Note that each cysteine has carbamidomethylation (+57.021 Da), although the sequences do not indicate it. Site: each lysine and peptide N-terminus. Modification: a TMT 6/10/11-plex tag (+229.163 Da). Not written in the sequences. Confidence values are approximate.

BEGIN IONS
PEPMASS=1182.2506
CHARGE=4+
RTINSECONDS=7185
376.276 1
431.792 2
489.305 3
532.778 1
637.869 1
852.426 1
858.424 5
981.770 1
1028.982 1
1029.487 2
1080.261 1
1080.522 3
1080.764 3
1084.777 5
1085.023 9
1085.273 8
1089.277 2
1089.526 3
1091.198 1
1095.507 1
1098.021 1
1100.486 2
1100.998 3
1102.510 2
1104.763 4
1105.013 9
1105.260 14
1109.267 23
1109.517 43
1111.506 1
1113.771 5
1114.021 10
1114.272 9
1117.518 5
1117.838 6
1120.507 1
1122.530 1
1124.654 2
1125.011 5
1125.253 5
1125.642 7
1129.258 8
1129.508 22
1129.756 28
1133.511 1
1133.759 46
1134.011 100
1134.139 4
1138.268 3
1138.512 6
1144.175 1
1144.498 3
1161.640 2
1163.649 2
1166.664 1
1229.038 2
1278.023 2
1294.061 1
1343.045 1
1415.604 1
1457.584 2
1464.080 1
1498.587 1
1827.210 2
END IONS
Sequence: YSHQYRPLYYDNNS(ph)FT(ph)DENES(ph)FNIS(ph)DDEKK
Estimated probability: 85%
PTMs: phosphorylation on S14, phosphorylation on T16, phosphorylation on S21 and phosphorylation on S25
Molecular formula: C187[13C]12H292N45[15N]3O77P4
Precursor mass error: +1.3 ppm
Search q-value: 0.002
Protein match: Potassium channel K1 (K1, Q8I5E6)
Species: Plasmodium falciparum
Stretches of unproven order: Y1-R6, P7-D11, N12-F15, D17-D26, E28-K29
Labelled peaks:
- y1, 376.276
- y3++, 431.792
- y4++, 489.305
- b6++, 532.778
- y7-H3PO4++, 637.869
- b11++, 858.424
- b15-H3PO4++, 1080.522
- y14-H3PO4++, 1095.507
- b15-H2O++, 1120.507
- b15++, 1129.508
- y14++, 1144.498
- y17-H3PO4++, 1343.045

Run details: Species: Plasmodium falciparum 3D7. Experimental condition: strain: 3D7 DiCre PP7-HA:loxP; material: schizonts (saponin-lysed parasite pellet); medium: RPMI 1640 with Albumax II in human erythrocytes; extract: SMOAC phosphopeptide enrichment, basic reversed-phase fractionation; tmt channels: vehicle (DMSO) vs rapamycin-induced PP7 disruption, 5 each; fraction: fraction 4. Proteolysis: trypsin. Setup: Orbitrap Eclipse, CID.